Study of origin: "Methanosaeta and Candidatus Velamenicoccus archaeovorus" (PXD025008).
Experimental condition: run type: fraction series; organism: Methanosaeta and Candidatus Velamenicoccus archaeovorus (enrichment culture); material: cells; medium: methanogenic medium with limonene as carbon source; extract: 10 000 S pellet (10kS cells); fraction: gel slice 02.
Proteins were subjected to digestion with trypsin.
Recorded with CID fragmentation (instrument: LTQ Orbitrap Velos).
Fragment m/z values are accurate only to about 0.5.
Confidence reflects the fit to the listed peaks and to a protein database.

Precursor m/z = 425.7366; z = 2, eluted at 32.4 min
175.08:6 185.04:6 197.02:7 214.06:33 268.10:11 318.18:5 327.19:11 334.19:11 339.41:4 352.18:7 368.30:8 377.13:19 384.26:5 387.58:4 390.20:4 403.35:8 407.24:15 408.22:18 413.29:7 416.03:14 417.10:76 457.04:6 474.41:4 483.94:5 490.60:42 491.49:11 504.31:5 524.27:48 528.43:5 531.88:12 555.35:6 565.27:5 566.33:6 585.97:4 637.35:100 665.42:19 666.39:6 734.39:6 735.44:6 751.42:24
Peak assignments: {"377.13": "y3 +TEK", "524.27": "y4 +F", "637.35": "y5 +I", "751.42": "y6 +N", "214.06": "b2 +VN", "327.19": "b3 +I", "734.39": "y6-17", "197.02": "b2-17", "417.10": "parent-18^2"}
Potential peptides:
* VNIFTEK (0.98)
Precursor error: -1.1 ppm; Share of listed intensity explained: 54%; Bond coverage: 4 of 6; Precursor neutral mass: 849.459 Da; Residues whose order the peaks leave open: T5-K7